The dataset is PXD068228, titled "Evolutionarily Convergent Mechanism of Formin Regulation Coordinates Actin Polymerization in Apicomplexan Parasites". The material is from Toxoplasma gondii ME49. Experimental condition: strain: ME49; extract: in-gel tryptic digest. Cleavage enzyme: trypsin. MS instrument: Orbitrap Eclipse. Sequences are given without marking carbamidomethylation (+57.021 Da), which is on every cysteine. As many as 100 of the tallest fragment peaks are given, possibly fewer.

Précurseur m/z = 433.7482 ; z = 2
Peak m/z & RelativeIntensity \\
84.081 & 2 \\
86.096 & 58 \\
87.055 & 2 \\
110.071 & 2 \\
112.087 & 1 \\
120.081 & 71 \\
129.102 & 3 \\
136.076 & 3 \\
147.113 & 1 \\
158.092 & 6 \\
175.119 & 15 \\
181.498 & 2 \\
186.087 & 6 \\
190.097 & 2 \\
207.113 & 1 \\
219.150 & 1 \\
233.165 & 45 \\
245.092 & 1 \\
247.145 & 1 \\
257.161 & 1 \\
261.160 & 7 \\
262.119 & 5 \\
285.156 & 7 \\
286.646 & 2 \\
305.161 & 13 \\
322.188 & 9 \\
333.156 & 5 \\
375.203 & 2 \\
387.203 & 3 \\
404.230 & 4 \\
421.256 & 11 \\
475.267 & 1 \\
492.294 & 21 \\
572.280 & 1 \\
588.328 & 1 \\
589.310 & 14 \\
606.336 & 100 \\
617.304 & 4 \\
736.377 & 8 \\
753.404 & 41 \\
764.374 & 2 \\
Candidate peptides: {"LFNAVFR": "high"}
Modifications: none
Error: +1.0 ppm
Bonds covered: 6 of 6
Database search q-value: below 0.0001
From protein: DEAD/DEAH box helicase domain-containing protein (TGME49_294350, A0A125YTI6)
Residues: 1189-1195
Species: Toxoplasma gondii
Measured neutral mass: 865.482 Da
Order not fixed by the main ion series: none
Assigned peaks: [(86.096, "immonium L/I"), (87.055, "immonium N"), (112.087, "immonium R-NH3"), (120.081, "immonium F"), (158.092, "y1-NH3"), (175.119, "y1"), (186.087, "int. NA"), (219.150, "int. VF-CO"), (233.165, "a2"), (247.145, "int. VF"), (261.160, "b2"), (262.119, "int. FN"), (285.156, "int. NAV"), (305.161, "y2-NH3"), (322.188, "y2"), (333.156, "int. FNA"), (375.203, "b3"), (404.230, "y3-NH3"), (421.256, "y3"), (475.267, "y4-NH3"), (492.294, "y4"), (589.310, "y5-NH3"), (606.336, "y5"), (736.377, "y6-NH3"), (753.404, "y6")]